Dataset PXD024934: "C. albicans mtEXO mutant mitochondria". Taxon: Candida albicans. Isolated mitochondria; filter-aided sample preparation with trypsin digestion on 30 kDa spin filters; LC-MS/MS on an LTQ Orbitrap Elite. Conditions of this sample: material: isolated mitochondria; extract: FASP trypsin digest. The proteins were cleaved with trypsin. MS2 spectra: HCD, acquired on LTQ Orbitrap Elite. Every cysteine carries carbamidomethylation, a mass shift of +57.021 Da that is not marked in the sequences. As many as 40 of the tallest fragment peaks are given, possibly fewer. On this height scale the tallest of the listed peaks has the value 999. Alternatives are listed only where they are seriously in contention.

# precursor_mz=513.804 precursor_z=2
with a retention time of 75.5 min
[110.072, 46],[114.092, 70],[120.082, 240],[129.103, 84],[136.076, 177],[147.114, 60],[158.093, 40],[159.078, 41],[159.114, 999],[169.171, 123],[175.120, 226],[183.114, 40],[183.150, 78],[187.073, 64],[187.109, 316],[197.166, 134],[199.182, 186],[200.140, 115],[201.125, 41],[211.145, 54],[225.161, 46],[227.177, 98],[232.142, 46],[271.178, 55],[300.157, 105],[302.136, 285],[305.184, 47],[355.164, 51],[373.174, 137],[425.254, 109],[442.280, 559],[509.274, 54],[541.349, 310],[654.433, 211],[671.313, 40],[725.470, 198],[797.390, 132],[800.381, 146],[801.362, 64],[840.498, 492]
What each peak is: y1 +R 175.12; y2 +G 232.14; y4 +PI 442.28; y5 +V 541.35; y5^2 271.18; y6 +L 654.43; y7 +A 725.47; y8 +D 840.50; b2 +SV 187.11; b3 +D 302.14; b4 +A 373.17; y1-17 158.09; y4-17 425.25; b4-18 355.16; a2 159.11; DA-28 internal 159.08; PI-28 internal 183.15; DA internal 187.07; PI internal 211.15; DAL internal 300.16
Shortlist:
#1 SVDALVPIGR	confident
Formula: C45H79N13O14 | Monoisotopic mass: 1025.5869 Da | Bond coverage: 7 of 9 | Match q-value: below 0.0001 | From protein: ATP synthase subunit alpha (ATP1, A0A1D8PDC4) | Observed mass: 1025.593 Da